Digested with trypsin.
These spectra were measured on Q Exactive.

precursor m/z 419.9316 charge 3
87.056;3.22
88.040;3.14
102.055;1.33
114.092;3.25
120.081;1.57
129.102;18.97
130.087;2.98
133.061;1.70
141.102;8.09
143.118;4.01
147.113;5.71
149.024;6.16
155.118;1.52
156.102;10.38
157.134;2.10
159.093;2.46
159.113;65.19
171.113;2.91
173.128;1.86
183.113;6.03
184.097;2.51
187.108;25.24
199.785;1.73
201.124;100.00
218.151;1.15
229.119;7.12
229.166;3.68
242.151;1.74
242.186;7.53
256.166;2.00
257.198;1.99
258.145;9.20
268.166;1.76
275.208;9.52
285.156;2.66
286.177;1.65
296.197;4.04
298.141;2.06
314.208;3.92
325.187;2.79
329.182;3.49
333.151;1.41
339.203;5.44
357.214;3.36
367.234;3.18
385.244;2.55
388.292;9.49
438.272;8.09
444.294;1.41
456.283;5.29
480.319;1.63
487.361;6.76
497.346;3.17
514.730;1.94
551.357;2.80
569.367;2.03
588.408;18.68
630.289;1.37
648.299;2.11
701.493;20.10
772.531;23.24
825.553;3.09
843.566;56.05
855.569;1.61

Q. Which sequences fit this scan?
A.
1. DISVAALTVLKK - very high, 99%

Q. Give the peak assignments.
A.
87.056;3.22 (?)
88.040;3.14 (a1)
102.055;1.33 (?)
114.092;3.25 (?)
120.081;1.57 (?)
129.102;18.97 (y1-H2O)
130.087;2.98 (y1-NH3)
133.061;1.70 (?)
141.102;8.09 (?)
143.118;4.01 (internal VA-CO)
147.113;5.71 (y1)
149.024;6.16 (?)
155.118;1.52 (?)
156.102;10.38 (?)
157.134;2.10 (?)
159.093;2.46 (?)
159.113;65.19 (internal SV-CO)
171.113;2.91 (internal VA)
173.128;1.86 (?)
183.113;6.03 (?)
184.097;2.51 (?)
187.108;25.24 (internal SV)
199.785;1.73 (?)
201.124;100.00 (a2)
218.151;1.15 (?)
229.119;7.12 (b2)
229.166;3.68 (?)
242.151;1.74 (internal VAA)
242.186;7.53 (internal LK)
256.166;2.00 (internal AAL)
257.198;1.99 (y2-H2O)
258.145;9.20 (internal SVA)
268.166;1.76 (internal ALT-H2O)
275.208;9.52 (y2)
285.156;2.66 (?)
286.177;1.65 (internal ALT)
296.197;4.04 (internal LTV-H2O)
298.141;2.06 (b3-H2O)
314.208;3.92 (internal LTV)
325.187;2.79 (?)
329.182;3.49 (internal SVAA)
333.151;1.41 (?)
339.203;5.44 (?)
357.214;3.36 (internal AALT)
367.234;3.18 (?)
385.244;2.55 (internal ALTV)
388.292;9.49 (y3)
438.272;8.09 (?)
444.294;1.41 (?)
456.283;5.29 (?)
480.319;1.63 (?)
487.361;6.76 (y4)
497.346;3.17 (?)
514.730;1.94 (?)
551.357;2.80 (?)
569.367;2.03 (?)
588.408;18.68 (y5)
630.289;1.37 (?)
648.299;2.11 (?)
701.493;20.10 (y6)
772.531;23.24 (y7)
825.553;3.09 (y8-H2O)
843.566;56.05 (y8)
855.569;1.61 (?)

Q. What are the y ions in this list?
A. y1, y2, y3, y4, y5, y6, y7 and y8.

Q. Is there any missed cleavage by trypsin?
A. The chain stayed uncut after K11, which makes 1.

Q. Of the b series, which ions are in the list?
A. b2.